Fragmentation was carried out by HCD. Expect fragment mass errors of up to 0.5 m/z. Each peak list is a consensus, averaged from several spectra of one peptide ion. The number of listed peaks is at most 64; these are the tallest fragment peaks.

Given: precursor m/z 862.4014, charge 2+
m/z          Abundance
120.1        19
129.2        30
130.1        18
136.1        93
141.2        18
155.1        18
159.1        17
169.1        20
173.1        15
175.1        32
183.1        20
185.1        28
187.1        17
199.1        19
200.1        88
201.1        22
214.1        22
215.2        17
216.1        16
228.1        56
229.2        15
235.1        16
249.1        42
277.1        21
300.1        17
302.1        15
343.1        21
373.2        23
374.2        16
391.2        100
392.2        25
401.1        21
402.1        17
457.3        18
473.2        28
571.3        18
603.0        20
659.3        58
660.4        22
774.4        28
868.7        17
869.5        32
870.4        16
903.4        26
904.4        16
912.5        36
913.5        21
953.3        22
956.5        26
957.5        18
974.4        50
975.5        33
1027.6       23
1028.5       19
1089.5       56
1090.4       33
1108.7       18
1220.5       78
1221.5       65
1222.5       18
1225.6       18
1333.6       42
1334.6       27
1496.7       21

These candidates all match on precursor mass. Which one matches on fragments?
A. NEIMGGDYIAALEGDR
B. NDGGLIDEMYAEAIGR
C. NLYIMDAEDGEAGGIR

Answer: C
The number of matched b and y ions is 2 for A, 3 for B and 13 for C.

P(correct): 0.99
Explained peaks: 391.2: b3 | 136.1: Imm-Y | 200.1: a2 | 1220.5: y12 | 1221.5: y12 isotope | 659.3: y7 | 228.1: b2 | 1089.5: y11 | 974.4: y10 | 1333.6: y13 | 975.5: y10 isotope | 1090.4: y11 isotope | 175.1: y1 | 774.4: y8 | 473.2: y5 | 1334.6: y13 isotope | 903.4: y9 | 392.2: b3 isotope | 373.2: b3-18 | 660.4: y7 isotope | 1496.7: y14 | 904.4: y9 isotope